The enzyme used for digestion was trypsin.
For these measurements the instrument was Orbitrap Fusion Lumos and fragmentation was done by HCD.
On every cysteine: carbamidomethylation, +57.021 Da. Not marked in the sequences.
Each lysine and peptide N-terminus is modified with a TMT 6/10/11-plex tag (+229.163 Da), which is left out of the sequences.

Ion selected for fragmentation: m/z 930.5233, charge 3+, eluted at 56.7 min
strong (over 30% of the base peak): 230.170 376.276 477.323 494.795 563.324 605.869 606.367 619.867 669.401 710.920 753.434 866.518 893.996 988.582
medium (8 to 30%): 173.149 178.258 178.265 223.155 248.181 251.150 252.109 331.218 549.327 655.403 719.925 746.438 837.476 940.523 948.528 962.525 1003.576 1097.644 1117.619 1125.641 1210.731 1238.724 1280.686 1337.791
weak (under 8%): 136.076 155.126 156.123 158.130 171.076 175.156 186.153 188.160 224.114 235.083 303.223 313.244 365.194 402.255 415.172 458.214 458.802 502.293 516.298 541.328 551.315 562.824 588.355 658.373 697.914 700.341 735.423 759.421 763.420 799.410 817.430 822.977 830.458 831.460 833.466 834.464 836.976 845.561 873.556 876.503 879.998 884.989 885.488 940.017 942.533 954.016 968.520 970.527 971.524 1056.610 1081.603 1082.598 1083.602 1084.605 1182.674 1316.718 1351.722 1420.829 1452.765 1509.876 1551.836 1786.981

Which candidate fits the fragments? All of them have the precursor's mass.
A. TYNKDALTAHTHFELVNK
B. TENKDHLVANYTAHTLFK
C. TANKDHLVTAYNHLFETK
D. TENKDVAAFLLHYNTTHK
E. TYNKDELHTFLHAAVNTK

Candidate C, TANKDHLVTAYNHLFETK. Matched b and y ions per candidate: 3 for A, 2 for B, 30 for C, 2 for D and 3 for E.

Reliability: 99%
Fragment assignments: 136.076 (Imm-Y); 223.155 (internal HL-28); 224.114 (internal NH-28); 230.170 (intact tag); 251.150 (internal HL); 252.109 (internal NH); 303.223 (a1); 331.218 (b1); 365.194 (internal NHL); 376.276 (y1); 402.255 (b2); 415.172 (internal YNH); 477.323 (y2); 494.795 (b5^2); 502.293 (y6^2); 516.298 (b3); 563.324 (b6^2); 588.355 (y3-18); 606.367 (y3); 619.867 (b7^2); 658.373 (internal ANKD); 669.401 (b8^2); 710.920 (b9-18^2); 719.925 (b9^2); 735.423 (y4-18); 746.438 (b10-18^2); 753.434 (y4); 836.976 (b11^2); 837.476 (b11^2 M+1); 845.561 (a4); 866.518 (y5); 873.556 (b4); 884.989 (b12-18^2); 885.488 (b12-17^2); 893.996 (b12^2); 954.016 (b13-17^2); 962.525 (b13^2); 988.582 (b5); 1003.576 (y6); 1083.602 (b15-18^2); 1097.644 (a6); 1117.619 (y7); 1125.641 (b6); 1210.731 (a7); 1238.724 (b7); 1280.686 (y8); 1337.791 (b8); 1351.722 (y9); 1420.829 (b9-18); 1452.765 (y10); 1509.876 (b10); 1551.836 (y11); 1786.981 (b12)